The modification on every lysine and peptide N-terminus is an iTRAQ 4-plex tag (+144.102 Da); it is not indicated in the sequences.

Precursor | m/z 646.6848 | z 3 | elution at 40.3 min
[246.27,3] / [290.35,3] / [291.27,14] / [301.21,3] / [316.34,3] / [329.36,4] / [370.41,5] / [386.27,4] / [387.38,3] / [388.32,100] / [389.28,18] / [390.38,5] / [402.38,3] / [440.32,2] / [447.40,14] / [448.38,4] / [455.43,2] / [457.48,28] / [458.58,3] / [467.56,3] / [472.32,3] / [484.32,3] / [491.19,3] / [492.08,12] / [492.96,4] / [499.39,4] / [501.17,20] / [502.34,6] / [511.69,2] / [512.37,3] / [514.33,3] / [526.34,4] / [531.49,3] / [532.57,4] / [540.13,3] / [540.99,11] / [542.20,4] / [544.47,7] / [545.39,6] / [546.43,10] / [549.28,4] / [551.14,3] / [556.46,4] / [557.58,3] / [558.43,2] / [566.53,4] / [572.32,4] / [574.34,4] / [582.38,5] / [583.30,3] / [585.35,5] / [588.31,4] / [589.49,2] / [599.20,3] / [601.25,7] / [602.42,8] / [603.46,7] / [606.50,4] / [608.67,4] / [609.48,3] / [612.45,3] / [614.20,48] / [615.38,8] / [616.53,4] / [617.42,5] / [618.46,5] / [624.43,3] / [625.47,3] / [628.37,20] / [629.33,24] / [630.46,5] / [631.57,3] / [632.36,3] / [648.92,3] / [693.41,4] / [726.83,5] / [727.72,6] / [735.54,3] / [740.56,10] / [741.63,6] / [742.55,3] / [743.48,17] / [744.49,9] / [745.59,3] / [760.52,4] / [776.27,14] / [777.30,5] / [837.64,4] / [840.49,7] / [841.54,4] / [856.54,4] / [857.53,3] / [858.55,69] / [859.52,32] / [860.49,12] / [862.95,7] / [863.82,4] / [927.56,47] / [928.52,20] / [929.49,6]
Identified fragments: 388.32 (y2), 858.55 (b7), 614.20 (p-H3PO4^3), 927.56 (b8-H3PO4), 859.52 (b7 13C), 457.48 (y5^2), 928.52 (b8-H3PO4 13C), 501.17 (b4), 389.28 (y2 13C), 743.48 (b6), 291.27 (y1), 776.27 (y10^2 or b11^2), 492.08 (y6-H3PO4^2), 540.99 (y6^2), 744.49 (b6 13C), 544.47 (y3), 502.34 (b4 13C)
Leading candidate: AGDLLEDS[Phospho]PKRPK (confidence 99%)
Mass error: -1.2 ppm | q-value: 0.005 | Organism: Homo sapiens | Neutral mass: 1937.033 Da

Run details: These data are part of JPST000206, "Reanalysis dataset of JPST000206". organism=Homo sapiens. Recorded for this sample: strain: HCT116; material: cells; extract: IMAC phosphopeptide enrichment; itraq mix: metastatic clone (116, 117) and non-metastatic parent clone (114, 115). Proteins were digested with trypsin. Run on LTQ Orbitrap Velos. Expect fragment mass errors of up to 0.5 m/z.